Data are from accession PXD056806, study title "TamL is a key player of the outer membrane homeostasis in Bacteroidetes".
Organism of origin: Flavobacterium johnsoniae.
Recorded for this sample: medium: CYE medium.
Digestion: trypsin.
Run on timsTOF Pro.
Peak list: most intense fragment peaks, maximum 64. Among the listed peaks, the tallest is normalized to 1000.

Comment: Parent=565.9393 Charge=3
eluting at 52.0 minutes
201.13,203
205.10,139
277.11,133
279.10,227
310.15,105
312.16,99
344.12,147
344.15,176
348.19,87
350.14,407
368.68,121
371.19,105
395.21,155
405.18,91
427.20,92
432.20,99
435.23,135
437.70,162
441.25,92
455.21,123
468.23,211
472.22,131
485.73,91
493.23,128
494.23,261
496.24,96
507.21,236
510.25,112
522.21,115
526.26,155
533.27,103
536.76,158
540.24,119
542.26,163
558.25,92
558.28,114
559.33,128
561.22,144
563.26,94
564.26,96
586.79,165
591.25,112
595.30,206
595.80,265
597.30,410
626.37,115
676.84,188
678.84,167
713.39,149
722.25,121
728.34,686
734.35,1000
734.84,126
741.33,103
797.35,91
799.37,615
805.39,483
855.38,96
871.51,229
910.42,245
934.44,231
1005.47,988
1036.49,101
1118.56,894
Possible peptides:
* DIDYALAEAHTTYGR [almost certain, 99%]
Modified residues: none | Share of listed intensity explained: 50% | Backbone bonds with an ion: 10 of 14 | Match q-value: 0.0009 | Protein's organism: Flavobacterium johnsoniae | Residues whose order the peaks leave open: D1-D3, Y13-R15
Peak labels: y3+ (395.21), y4+ (496.24), y5+ (597.30), y6+ (734.35), y7+ (805.39), y8+ (934.44), y9+ (1005.47), y10+ (1118.56), y11++ (595.30), y12++ (676.84), b3+ (344.15), b4+ (507.21), y9-H2O++ (494.23), y11-NH3++ (586.79), a2+ (201.13), DY internal (279.10), AHT internal (310.15), DYA internal (350.14), y11++ M+1 (595.80)